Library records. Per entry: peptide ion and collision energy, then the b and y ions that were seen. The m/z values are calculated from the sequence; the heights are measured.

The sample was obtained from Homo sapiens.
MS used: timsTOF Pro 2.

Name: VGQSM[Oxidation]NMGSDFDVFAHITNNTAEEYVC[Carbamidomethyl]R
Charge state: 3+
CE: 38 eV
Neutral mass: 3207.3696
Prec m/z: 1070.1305
peak peak_mz Height Ion
1 335.1496 42 y2+
2 372.1878 94 b4+
3 519.2231 38 b5+
4 597.2814 61 y4+
5 633.2661 100 b6+
6 764.3066 47 b7+
7 821.3281 53 b8+
8 839.3861 94 y14++
9 926.4036 17 y7+
10 962.4545 15 y16++
11 1027.4513 26 y8+
12 1091.4701 41 b20++
13 1194.5317 82 y20++
14 1223.0425 92 y21++
15 1345.5841 39 y23++
16 1356.5848 82 y11+
17 1419.1018 74 y24++
18 1462.6178 82 y25++
//

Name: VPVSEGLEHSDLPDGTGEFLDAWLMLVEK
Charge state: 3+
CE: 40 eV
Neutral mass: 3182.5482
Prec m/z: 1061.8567
peak peak_mz Height Ion
1 375.2238 40 y3+
2 488.3079 46 y4+
3 512.2715 100 b5+
4 575.7724 19 b11++
5 619.3484 36 y5+
6 632.3144 32 b12++
7 732.4324 19 y6+
8 738.3542 21 b14++
9 817.3889 10 b16++
10 854.9344 38 y15++
11 910.4209 94 b18++
12 918.5117 9 y7+
13 948.4785 17 b9+
14 960.9742 24 y17++
15 983.9551 30 b19++
16 1040.4971 39 b20++
17 1104.5758 19 y9+
18 1217.6599 10 y10+
19 1263.6216 20 b12+
20 1348.6311 74 b25++
21 1364.7283 29 y11+
22 1494.2208 42 y27++
//

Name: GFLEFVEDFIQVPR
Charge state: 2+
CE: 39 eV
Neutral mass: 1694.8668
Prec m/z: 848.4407
peak peak_mz Height Ion
1 272.1717 60 y2+
2 318.1812 48 b3+
3 371.2401 17 y3+
4 447.2238 88 b4+
5 499.2987 57 y4+
6 594.2922 63 b5+
7 612.3828 100 y5+
8 693.3607 42 b6+
9 759.4512 78 y6+
10 822.4033 48 b7+
11 874.4781 38 y7+
12 1003.5208 93 y8+
13 1084.4985 62 b9+
14 1102.5891 72 y9+
15 1249.6576 37 y10+
16 1378.7002 100 y11+
//

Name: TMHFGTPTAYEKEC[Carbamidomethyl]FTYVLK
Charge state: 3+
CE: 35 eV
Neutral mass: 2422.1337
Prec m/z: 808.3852
peak peak_mz Height Ion
1 260.1969 44 y2+
2 359.2653 50 y3+
3 370.1544 100 b3+
4 472.7184 64 b9++
5 517.2228 55 b4+
6 522.3286 35 y4+
7 530.2626 8 y8++
8 554.2501 44 b10++
9 574.2442 25 b5+
10 594.3101 52 y9++
11 618.7714 33 b11++
12 623.3763 32 y5+
13 658.8314 17 y10++
14 675.2919 25 b6+
15 682.8188 58 b12++
16 740.3630 19 y11++
17 747.3401 33 b13++
18 770.4447 45 y6+
19 772.3447 36 b7+
20 775.8816 27 y12++
21 827.3554 30 b14++
22 873.3923 25 b8+
23 874.9318 50 y14++
24 930.4753 9 y7+
25 944.4294 33 b9+
26 953.9664 74 y16++
27 1027.5006 88 y17++
28 1032.9452 35 b17++
29 1059.5179 28 y8+
30 1082.4794 34 b18++
31 1096.0300 69 y18++
32 1107.4928 19 b10+
33 1139.0214 30 b19++
34 1187.6129 23 y9+
35 1236.5354 21 b11+
36 1364.6304 8 b12+
//

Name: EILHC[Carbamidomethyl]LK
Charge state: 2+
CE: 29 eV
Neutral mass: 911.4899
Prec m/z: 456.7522
peak peak_mz Height Ion
1 260.1969 87 y2+
2 420.2275 57 y3+
3 493.2769 39 b4+
4 557.2864 100 y4+
5 670.3705 67 y5+
//

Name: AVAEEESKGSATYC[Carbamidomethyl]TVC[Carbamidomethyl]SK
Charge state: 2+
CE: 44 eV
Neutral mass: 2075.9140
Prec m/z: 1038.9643
peak peak_mz Height Ion
1 371.1925 27 b4+
2 394.1755 30 y3+
3 493.2439 51 y4+
4 629.2777 59 b6+
5 716.3098 100 b7+
6 844.4047 12 b8+
7 988.4582 25 b10+
8 1018.4332 29 y8+
9 1160.5430 80 b12+
10 1233.5238 12 y11+
11 1361.6188 24 y12+
//

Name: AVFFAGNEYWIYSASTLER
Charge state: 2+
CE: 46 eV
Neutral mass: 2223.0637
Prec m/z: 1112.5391
peak peak_mz Height Ion
1 318.1812 51 b3+
2 417.2456 84 y3+
3 465.2496 44 b4+
4 518.2933 31 y4+
5 536.2867 95 b5+
6 593.3082 15 b6+
7 605.3253 100 y5+
8 676.3624 28 y6+
9 763.3945 89 y7+
10 836.3937 87 b8+
11 926.4578 16 y8+
12 999.4570 56 b9+
13 1039.5419 16 y9+
14 1185.5364 65 b10+
15 1225.6212 63 y10+
16 1298.6205 29 b11+
17 1388.6844 19 y11+
18 1517.7271 19 y12+
19 1548.7158 16 b13+
20 1631.7700 39 y13+
21 1688.7915 29 y14+
//

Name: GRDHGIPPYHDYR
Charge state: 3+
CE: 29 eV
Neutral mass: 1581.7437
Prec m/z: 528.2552
peak peak_mz Height Ion
1 338.1823 51 y2+
2 466.2157 32 b4+
3 474.2221 55 y7++
4 523.2372 35 b5+
5 590.2681 41 y4+
6 636.3212 100 b6+
7 850.3842 65 y6+
8 947.4370 15 y7+
//